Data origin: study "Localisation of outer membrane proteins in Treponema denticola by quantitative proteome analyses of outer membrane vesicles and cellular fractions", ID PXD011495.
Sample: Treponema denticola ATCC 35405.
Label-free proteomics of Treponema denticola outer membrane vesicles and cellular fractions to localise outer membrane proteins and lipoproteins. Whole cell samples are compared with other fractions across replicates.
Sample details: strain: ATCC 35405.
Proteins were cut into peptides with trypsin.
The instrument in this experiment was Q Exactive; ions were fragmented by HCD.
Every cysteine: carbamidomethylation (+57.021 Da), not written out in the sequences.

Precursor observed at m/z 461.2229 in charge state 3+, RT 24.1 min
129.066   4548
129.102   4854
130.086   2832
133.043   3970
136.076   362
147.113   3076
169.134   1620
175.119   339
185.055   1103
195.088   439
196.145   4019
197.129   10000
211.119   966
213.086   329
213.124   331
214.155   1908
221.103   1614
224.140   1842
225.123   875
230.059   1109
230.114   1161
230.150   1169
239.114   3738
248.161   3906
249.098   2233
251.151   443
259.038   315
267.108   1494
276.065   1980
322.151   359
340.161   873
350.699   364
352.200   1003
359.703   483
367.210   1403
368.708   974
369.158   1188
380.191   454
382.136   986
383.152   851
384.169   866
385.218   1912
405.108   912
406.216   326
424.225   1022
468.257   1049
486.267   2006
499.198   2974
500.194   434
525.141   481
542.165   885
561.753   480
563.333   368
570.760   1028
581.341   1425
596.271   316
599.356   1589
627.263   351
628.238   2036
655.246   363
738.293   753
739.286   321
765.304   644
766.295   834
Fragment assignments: 147.11: y1 +K, 248.16: y2 +T, 385.22: y3 +H, 486.27: y4 +T, 599.36: y5 +L, 368.71: y6^2+ +H, 570.76: y9^2+ +CDE, 129.10: y1-18, 130.09: y1-17, 230.15: y2-18, 367.21: y3-18, 468.26: y4-18, 581.34: y5-18, 359.70: y6-18^2+, 424.23: y7-18^2+, 561.75: y9-18^2+, 224.14: b2-18, 225.12: b2-17, 384.17: b3-18, 499.20: b4-18, 628.24: b5-18, 765.30: b6-18, 383.15: b6-18^2+, 214.16: a2, 322.15: internal THT-18, 340.16: internal THT, 352.20: internal HLT, 380.19: internal EHL, 382.14: internal DEH, 405.11: internal CDE, 542.17: internal CDEH, 133.04: imm C(cam)
Call: QICDEHLTHTK, 0.99
Formula: C57H92N18O20S
Monoisotopic mass: 1380.6456 Da
Mass error: +0.9 ppm
Explained intensity: 53%
Cleavages seen: 7 of 10
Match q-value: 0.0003
Organism: Treponema denticola
Stretches of unproven order: Q1-I2, C3-E5